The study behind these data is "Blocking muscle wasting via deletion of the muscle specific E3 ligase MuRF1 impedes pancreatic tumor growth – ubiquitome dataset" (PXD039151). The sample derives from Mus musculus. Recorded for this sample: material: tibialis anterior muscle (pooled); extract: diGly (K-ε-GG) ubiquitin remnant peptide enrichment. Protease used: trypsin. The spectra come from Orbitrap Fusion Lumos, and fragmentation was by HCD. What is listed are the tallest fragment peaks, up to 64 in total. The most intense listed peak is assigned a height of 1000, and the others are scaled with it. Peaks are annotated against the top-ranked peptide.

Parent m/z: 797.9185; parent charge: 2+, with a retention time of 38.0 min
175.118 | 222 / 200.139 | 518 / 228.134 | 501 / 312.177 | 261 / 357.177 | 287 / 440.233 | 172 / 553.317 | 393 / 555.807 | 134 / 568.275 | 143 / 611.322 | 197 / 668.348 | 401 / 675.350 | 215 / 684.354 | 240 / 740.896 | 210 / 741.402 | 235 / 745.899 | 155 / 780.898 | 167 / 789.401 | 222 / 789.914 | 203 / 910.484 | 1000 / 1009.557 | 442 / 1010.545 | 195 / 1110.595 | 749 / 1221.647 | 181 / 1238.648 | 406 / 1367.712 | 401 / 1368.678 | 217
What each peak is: y1+ at 175.118, a2+ at 200.139, b2+ at 228.134, y2+ at 312.177, b3+ at 357.177, y3+ at 440.233, y4+ at 553.317, y8++ at 555.807, b5-H2O+ at 568.275, y9-NH3++ at 611.322, y5+ at 668.348, y10-H2O++ at 675.350, y10++ at 684.354, y11++ at 740.896, y11++ isotope at 741.402, parent-NH3++ at 789.401, y6+ at 910.484, y7+ at 1009.557, y8+ at 1110.595, y9-NH3+ at 1221.647, y9+ at 1238.648, y10+ at 1367.712
Proposed sequence: NLEQTVK[+114.0429]DLQHR, 99%
Molecular formula: C66H111N23O23
Calculated mass: 1593.8223 Da
Bonds covered: 11 of 11
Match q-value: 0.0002
Neutral mass: 1593.822 Da